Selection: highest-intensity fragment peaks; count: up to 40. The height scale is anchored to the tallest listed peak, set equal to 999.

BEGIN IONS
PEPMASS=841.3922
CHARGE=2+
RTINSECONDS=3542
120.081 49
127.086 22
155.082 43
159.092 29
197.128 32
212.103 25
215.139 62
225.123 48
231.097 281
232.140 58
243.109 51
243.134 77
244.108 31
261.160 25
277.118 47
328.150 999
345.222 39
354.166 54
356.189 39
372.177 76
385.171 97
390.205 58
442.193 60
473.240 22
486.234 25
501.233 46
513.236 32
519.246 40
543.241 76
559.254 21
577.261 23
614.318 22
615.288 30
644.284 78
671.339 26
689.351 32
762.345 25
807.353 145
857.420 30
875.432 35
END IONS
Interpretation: ELEFLGWYTTGGPPD 99%
Calculated monoisotopic mass: 1680.7672 Da | Matched intensity: 87% | Source protein: COP9 signalosome complex subunit 6 (COPS6, Q7L5N1) | Taxon: Homo sapiens | Precursor neutral mass: 1680.770 Da | Order not fixed by the main ion series: E1-L2, L5-G6, P14-D15
Interpreted peaks: imm F (120.081) | int(GP-CO) (127.086) | int(GP) (155.082) | imm W (159.092) | int(GGP) (212.103) | a2 (215.139) | b2-H2O (225.123) | y2 (231.097) | b2 (243.134) | int(GW) (244.108) | int(FL) (261.160) | int(EF) (277.118) | y3 (328.150) | b3-H2O (354.166) | b3 (372.177) | y4 (385.171) | int(LEF) (390.205) | y5 (442.193) | b4-H2O (501.233) | b4 (519.246) | y6 (543.241) | b5-H2O (614.318) | y7 (644.284) | b6-H2O (671.339) | b6 (689.351) | y8 (807.353) | b7-H2O (857.420) | b7 (875.432)

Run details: The sample material stems from Homo sapiens. The technique used to fragment the peptides was HCD.